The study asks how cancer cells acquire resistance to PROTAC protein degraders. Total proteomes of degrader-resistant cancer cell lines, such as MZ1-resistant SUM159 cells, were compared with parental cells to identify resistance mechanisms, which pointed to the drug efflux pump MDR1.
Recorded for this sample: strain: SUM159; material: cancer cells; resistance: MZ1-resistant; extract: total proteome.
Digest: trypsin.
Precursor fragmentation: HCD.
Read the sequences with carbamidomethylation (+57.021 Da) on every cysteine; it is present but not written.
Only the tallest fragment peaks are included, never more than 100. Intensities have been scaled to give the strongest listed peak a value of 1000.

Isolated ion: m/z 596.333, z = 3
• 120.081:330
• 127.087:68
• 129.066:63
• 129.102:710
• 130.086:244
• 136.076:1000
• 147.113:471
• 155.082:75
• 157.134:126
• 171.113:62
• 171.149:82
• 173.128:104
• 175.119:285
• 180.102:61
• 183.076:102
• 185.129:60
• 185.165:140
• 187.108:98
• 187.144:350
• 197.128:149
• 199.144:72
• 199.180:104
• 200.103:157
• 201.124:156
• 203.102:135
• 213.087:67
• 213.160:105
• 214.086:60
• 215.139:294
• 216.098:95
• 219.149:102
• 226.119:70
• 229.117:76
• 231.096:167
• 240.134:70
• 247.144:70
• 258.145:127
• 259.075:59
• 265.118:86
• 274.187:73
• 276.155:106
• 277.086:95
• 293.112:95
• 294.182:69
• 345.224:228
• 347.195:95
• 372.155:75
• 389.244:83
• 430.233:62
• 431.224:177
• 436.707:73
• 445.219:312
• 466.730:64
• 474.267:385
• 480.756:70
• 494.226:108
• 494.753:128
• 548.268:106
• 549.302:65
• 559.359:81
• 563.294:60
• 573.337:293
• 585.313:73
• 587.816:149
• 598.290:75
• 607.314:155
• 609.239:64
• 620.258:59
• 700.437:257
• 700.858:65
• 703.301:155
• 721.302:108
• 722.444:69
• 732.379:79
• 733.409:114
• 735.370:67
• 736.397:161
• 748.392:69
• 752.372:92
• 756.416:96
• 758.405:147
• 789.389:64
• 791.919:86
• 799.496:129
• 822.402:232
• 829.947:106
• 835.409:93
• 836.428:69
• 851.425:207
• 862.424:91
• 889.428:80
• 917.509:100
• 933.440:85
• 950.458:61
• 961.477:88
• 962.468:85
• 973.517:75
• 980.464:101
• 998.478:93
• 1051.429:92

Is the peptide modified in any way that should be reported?
Modifications to report: none.

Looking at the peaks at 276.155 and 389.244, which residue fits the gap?
Delta = 113.089; match: leucine or isoleucine (L/I) (residue mass 113.084).

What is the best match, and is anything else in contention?
KFGQYAGHVVPTILEK
Probability: 99%
Not ruled out: none

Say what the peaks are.
120.08 Imm-F, 129.10 y1-H2O, 130.09 y1-NH3, 136.08 Imm-Y, 147.11 y1, 258.15 y2-H2O, 276.16 y2, 389.24 y3, 436.71 b8-NH3²⁺, 445.22 b8²⁺, 494.75 b9²⁺, 573.34 y11-H2O²⁺, 752.37 b7, 756.42 b14²⁺, 799.50 y7, 829.95 y15²⁺, 889.43 b8
Likely interfering peptide: NKDQGTYEDYVEGLR [z=3] - 175.12 y1, 345.22 y3, 474.27 y4, 736.40 y6, 851.43 y7, 980.46 y8, 1051.43 b9